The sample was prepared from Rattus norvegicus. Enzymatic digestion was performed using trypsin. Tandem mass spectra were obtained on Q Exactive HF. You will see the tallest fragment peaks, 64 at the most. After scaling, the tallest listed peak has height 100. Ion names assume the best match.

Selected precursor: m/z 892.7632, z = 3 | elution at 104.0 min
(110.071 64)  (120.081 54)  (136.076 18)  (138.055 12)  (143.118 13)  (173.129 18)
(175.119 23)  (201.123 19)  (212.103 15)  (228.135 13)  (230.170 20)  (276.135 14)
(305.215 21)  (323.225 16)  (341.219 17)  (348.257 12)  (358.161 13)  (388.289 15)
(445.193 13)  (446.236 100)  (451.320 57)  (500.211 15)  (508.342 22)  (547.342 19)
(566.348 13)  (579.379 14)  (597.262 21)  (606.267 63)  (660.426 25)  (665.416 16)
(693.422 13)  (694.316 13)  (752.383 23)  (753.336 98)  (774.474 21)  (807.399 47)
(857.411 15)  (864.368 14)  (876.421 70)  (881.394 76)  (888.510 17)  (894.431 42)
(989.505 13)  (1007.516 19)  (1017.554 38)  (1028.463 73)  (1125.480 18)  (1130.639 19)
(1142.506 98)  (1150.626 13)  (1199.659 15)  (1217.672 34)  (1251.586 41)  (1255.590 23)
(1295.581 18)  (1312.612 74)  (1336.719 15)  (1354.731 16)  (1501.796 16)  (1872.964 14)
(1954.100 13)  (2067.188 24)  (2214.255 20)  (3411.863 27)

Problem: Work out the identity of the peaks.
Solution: y1 at 175.119, y4 at 446.236, y5 at 606.267, y6 at 753.336, y7 at 881.394, y8 at 1028.463, y9 at 1142.506, y10 at 1255.590, y11 at 1312.612, b2 at 212.103, b6 at 500.211, b7 at 597.262, b8 at 694.316, b9 at 807.399, b10 at 894.431, b11 at 1007.516, b13 at 1251.586, y7-NH3 at 864.368, y9-NH3 at 1125.480, y11-NH3 at 1295.581, b10-H2O at 876.421, b11-H2O at 989.505, internal-LS-CO at 173.129, internal-LS at 201.123, internal-LN at 228.135, internal-FQ at 276.135, internal-IED at 358.161, internal-SIED at 445.193, immonium F at 120.081

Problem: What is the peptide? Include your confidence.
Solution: NPSGSGPPLSIEDLGLNFQFC[Carbamidomethyl]PSSR [0.95] / PNSGSGPPLSIEDLGLNFQFC[Carbamidomethyl]PSSR [0.05]
Two adjacent residues could be the other way round.

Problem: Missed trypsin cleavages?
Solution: Missed cleavages: none.

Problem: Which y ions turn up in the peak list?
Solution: y1, y4, y5, y6, y7, y8, y9, y10 and y11.

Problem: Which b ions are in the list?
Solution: b2, b6, b7, b8, b9, b10, b11 and b13.